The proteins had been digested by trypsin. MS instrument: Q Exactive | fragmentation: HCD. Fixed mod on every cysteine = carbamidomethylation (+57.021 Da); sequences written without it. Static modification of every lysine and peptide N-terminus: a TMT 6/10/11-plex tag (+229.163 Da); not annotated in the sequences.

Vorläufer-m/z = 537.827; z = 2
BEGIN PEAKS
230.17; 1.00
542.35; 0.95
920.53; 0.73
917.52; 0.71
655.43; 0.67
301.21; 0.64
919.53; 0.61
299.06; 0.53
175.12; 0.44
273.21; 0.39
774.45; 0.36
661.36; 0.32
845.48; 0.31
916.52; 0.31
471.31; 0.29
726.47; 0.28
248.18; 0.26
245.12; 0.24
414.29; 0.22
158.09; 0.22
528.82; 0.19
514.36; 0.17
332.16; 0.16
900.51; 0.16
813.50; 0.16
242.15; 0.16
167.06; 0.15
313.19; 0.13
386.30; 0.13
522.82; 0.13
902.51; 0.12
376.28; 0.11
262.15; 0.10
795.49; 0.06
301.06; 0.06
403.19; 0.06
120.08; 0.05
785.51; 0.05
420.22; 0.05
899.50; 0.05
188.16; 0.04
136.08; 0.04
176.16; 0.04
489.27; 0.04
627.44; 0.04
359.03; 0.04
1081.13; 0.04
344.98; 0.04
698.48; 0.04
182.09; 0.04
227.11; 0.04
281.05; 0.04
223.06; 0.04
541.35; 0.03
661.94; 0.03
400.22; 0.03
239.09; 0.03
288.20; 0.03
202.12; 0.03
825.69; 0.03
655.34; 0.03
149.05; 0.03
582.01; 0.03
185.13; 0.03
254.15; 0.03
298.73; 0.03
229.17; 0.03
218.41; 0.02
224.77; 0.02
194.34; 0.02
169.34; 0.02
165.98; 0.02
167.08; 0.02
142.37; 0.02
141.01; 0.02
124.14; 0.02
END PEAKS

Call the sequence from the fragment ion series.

The 2+ precursor ion, m/z 537.827, has neutral mass 1073.639 Da.

Take water plus a proton (19.018) as the start and read the y series from the C-terminus:
y1 175.12: +156.10 = R
y2 262.15: +87.03 = S
y4 420.22: +158.07 = a gap that could be A + S, or G + T
y? 661.36: +241.14 = a gap that could be L/I + Q
y? 774.45: +113.09 = L/I
Mass difference, last y ion to MH+: 300.20 = A with the terminal +229.16

We read the b series from the N-terminus, starting from a proton (1.007):
b1 301.21: +300.20 = A with the terminal +229.16
b2 414.29: +113.08 = L/I
b3 471.31: +57.02 = G
b4 542.35: +71.04 = A
b5 655.43: +113.08 = L/I
b6 726.47: +71.04 = A
b7 813.50: +87.03 = S
The whole peptide (MH+ - H2O) lies 243.14 above the last b ion, matching a gap that could be R + S

So the match is AIGALASSR, and its mass works out to 1073.640 Da. The ladders do not distinguish L from I.

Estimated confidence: confident, 99%
Fragment assignments: y1 = 175.12; y2 = 262.15; y4 = 420.22; y7 = 661.36; y8 = 774.45; b1 = 301.21; b2 = 414.29; b3 = 471.31; b4 = 542.35; b5 = 655.43; b6 = 726.47; b7 = 813.50; y1-NH3 = 158.09; y2-NH3 = 245.12; y3-NH3 = 332.16; y4-NH3 = 403.19; b7-H2O = 795.49; a1 = 273.21; a2 = 386.30; a4 = 514.36; a5 = 627.44; a6 = 698.48; a7 = 785.51; precursor-H2O++ = 528.82; internal-AL = 185.13; internal-IGA = 242.15; internal-GALA = 313.19; cleaved tag = 230.17